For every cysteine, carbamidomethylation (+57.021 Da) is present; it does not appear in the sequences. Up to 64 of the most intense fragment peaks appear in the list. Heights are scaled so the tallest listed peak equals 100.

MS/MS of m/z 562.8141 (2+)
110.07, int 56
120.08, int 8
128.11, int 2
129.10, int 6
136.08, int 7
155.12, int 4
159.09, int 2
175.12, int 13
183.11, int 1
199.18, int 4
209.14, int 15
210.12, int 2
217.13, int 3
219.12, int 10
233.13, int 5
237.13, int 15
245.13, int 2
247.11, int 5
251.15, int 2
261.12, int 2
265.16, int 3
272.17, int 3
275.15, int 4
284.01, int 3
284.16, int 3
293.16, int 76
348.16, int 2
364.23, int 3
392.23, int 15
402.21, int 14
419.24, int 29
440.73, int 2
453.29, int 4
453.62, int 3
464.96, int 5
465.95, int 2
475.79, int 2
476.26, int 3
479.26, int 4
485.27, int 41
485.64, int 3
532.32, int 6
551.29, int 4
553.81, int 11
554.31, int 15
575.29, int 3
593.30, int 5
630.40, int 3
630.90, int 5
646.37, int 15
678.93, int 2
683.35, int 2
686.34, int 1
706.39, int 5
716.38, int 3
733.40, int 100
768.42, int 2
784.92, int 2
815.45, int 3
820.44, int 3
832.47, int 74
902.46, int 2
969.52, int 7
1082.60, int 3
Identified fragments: 733.40 is y6 | 293.16 is b2 | 832.47 is y7 | 110.07 is immonium H | 485.27 is y8^2+ | 419.24 is y3 | 646.37 is y5 | 392.23 is b3 | 237.13 is int HV | 209.14 is int HV-28 | 402.21 is y3-17 | 175.12 is y1 | 553.81 is p-18^2+ | 120.08 is immonium F | 969.52 is y8 | 532.32 is y4 | 593.30 is b5 | 706.39 is b6 | 275.15 is b2-18 | 479.26 is b4 | 265.16 is a2 | 364.23 is a3 | 476.26 is y8-18^2+ | 575.29 is b5-18 | 217.13 is int PF-28 | 716.38 is y6-17 | 815.45 is y7-17 | 128.11 is a1 | 245.13 is int PF
ID: (ac)-LHVSNIPFR (confident, 99%)
Mods: acetylation on the N-terminus
Error: -0.2 ppm
Neutral mass: 1123.614 Da

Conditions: Taxon: Homo sapiens. Protein cleavage by trypsin. These are HCD spectra.